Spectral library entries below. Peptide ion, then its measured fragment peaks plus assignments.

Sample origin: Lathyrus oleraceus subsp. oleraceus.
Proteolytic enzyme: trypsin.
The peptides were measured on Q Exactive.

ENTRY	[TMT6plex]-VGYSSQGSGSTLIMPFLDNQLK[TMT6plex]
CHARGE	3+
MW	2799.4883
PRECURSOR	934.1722
m/z, Relative (%), label
908.466, 100, b7
1203.694, 99, y8
376.275, 96, y1
255.255, 96, 
253.248, 95, 
1222.590, 88, b11-H2O
851.446, 84, b6
489.360, 75, y2
636.355, 72, b4
230.170, 72, cleaved tag
257.261, 70, 
731.461, 65, y4
549.323, 64, b3
1052.521, 62, b9
1034.511, 55, b9-H2O
846.488, 51, y5
217.133, 50, internal PF-CO
995.499, 48, b8
723.387, 46, b5
245.128, 46, internal PF
1240.600, 45, b11
259.268, 40, 
1353.685, 39, b12
705.376, 33, b5-H2O
959.571, 30, y6
1139.553, 29, b10
386.260, 28, b2
833.435, 28, b6-H2O
473.239, 28, internal PFLD
1121.541, 27, b10-H2O
1204.578, 27, 
617.418, 27, y3
977.486, 22, b8-H2O
1334.737, 21, y9
329.238, 19, b1
823.449, 19, a6
521.328, 18, a3
1212.609, 17, a11
153.065, 17, 
120.081, 17, imm F
Est. probability: 0.99

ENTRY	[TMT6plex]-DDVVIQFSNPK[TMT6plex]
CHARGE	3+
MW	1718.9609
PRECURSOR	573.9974
m/z, Relative (%), label
658.361, 100, b4
559.292, 77, b3
473.328, 72, y2
460.224, 62, b2
255.257, 59, 
120.081, 52, imm F
230.170, 52, cleaved tag
253.248, 50, 
257.260, 44, 
259.267, 43, 
376.275, 41, y1
771.446, 24, b5
553.318, 21, 
694.411, 17, 
630.367, 14, a4
110.072, 12, 
557.349, 11, 
899.502, 10, b6
674.403, 9, y4
432.228, 9, a2
237.168, 8, y2 2+
587.372, 8, y3
531.297, 8, a3
343.254, 8, 
666.413, 7, 
242.150, 7, internal IQ
175.119, 7, 
845.512, 6, 
136.076, 6, 
523.344, 5, 
315.259, 5, 
345.197, 5, b1
359.213, 4, 
472.297, 4, 
555.333, 4, 
743.448, 4, a5
577.355, 4, 
231.113, 3, 
657.368, 3, 
598.339, 3, 
Est. probability: 0.99

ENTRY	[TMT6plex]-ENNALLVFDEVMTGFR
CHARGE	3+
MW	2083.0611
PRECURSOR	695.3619
m/z, Relative (%), label
658.336, 100, b4
771.420, 79, b5
587.299, 58, b3
120.081, 34, imm F
884.503, 33, b6
630.340, 33, a4
253.246, 21, 
839.409, 21, y7
255.255, 20, 
710.365, 18, y6
473.256, 18, b2
954.434, 17, y8
1101.506, 16, y9
175.119, 16, y1
230.170, 16, cleaved tag
257.262, 16, 
743.422, 15, a5
611.297, 15, y5
259.269, 15, 
263.103, 13, internal FD
480.257, 13, y4
527.376, 11, 
235.109, 10, internal FD-CO
376.276, 10, 
245.077, 10, internal DE
559.304, 9, a3
820.443, 9, 
392.145, 8, internal FDE
379.209, 7, y3
414.290, 6, 
201.123, 6, 
626.444, 5, 
359.212, 5, b1
136.076, 5, 
305.161, 5, y2-NH3
505.319, 5, 
177.102, 5, 
983.568, 5, b7
344.145, 5, internal DEV
2057.096, 4, 
Est. probability: 0.99

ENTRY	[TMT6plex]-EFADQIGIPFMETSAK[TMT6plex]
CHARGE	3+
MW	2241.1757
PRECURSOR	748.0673
m/z, Relative (%), label
616.350, 100, 
729.434, 100, 
692.345, 58, b4
820.404, 51, b5
842.520, 49, 
230.170, 39, cleaved tag
251.248, 38, 
943.567, 34, 
253.254, 33, 
169.134, 32, 
255.249, 31, 
197.128, 31, 
990.508, 27, b7
253.242, 27, 
326.171, 26, 
217.133, 24, 
376.276, 22, y1
925.557, 22, 
255.261, 21, 
257.268, 16, 
245.129, 16, 
534.345, 15, y3
257.255, 15, 
577.318, 14, b3
259.262, 14, 
120.081, 14, imm F
635.394, 14, y4
261.269, 13, 
487.310, 13, 
506.282, 13, b2
701.441, 12, 
359.212, 12, b1
447.313, 11, y2
709.370, 11, 
899.547, 9, 
792.411, 9, a5
298.176, 8, 
588.355, 8, 
136.076, 7, 
933.489, 7, b6
Est. probability: 0.99